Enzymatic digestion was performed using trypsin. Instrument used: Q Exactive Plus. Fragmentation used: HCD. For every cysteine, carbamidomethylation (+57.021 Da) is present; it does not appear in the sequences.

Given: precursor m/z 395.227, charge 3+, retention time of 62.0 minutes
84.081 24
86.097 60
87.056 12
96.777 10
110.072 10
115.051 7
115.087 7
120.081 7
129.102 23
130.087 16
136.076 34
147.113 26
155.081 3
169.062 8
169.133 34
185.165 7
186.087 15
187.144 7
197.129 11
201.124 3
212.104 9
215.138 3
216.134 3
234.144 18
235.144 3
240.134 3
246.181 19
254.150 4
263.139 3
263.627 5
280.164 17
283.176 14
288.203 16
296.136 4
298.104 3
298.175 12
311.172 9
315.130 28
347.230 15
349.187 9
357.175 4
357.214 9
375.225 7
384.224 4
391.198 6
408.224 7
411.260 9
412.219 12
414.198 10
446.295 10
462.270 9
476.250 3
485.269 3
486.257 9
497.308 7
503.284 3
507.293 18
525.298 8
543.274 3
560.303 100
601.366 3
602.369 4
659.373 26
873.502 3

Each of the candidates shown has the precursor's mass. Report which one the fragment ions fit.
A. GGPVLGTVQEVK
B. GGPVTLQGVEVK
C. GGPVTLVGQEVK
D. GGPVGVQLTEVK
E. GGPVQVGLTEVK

C fits best. Series b and y, matched ions: 8 for A, 10 for B, 12 for C, 7 for D and 7 for E.

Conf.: 0.99
Peak identities:
* 560.303 = y5
* 86.097 = Imm-L/I
* 169.133 = int PV-CO
* 315.130 = int GQE
* 147.113 = y1
* 659.373 = y6
* 84.081 = Imm-K-NH3
* 129.102 = y1-H2O
* 246.181 = y2
* 507.293 = b6-H2O
* 280.164 = int PVT-H2O
* 130.087 = y1-NH3
* 186.087 = int GQ
* 283.176 = a4
* 298.175 = int PVT
* 87.056 = a2
* 412.219 = b5
* 197.129 = int PV
* 414.198 = int VGQE
* 311.172 = b4
* 212.104 = b3
* 411.260 = int PVTL
* 357.214 = y3-H2O
* 486.257 = y4-NH3
* 525.298 = b6
* 375.225 = y3
* 497.308 = a6
* 187.144 = int TL-CO
* 115.051 = b2
* 254.150 = int GPV
* 357.175 = int QEV
* 384.224 = a5
* 873.502 = y8
* 485.269 = y4-H2O
* 503.284 = y4
* 543.274 = y5-NH3
* 155.081 = int GP
* 201.124 = int VT
* 215.138 = int TL